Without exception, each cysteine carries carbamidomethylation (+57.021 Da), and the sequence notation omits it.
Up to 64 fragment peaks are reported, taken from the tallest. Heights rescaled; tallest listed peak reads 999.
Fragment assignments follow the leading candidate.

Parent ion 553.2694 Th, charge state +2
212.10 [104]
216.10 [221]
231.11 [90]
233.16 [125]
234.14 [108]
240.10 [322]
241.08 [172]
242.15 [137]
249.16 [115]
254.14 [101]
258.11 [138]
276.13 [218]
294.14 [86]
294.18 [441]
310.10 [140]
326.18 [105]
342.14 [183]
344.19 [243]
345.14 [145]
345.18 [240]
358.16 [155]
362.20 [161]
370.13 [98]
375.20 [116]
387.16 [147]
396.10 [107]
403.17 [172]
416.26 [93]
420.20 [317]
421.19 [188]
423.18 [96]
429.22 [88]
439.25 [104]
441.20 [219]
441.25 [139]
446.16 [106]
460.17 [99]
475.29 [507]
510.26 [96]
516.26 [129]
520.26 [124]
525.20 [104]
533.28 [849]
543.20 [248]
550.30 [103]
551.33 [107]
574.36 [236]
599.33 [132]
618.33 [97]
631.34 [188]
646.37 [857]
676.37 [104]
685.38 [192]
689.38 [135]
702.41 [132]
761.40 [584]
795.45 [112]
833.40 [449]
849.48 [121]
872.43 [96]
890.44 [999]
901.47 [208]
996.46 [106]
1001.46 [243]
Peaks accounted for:
890.44,y7
646.37,y5
533.28,y4
761.40,y6
420.20,y3
1001.46,y8-NH3
216.10,b2
403.17,y3-NH3
358.16,EDI internal
516.26,y4-NH3
460.17,b4
872.43,y7-H2O
Top hit: SQEDILMNR (0.99)
Modified residues: none
Monoisotopic mass: 1104.5234 Da
Backbone bonds with an ion: 5 of 8
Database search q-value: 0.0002
Measured neutral mass: 1104.524 Da

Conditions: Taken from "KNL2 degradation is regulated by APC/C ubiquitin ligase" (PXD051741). The sample comes from Arabidopsis thaliana. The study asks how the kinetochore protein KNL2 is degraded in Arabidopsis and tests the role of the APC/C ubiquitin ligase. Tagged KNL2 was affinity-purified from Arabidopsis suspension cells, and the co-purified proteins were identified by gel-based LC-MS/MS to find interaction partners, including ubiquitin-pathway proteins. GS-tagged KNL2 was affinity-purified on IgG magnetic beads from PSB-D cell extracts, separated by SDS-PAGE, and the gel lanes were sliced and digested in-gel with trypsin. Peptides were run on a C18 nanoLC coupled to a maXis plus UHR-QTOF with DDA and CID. Conditions of this sample: extract: IgG bead affinity purification, in-gel tryptic digest. Proteolytic enzyme: trypsin. Instrument for these spectra: maXis.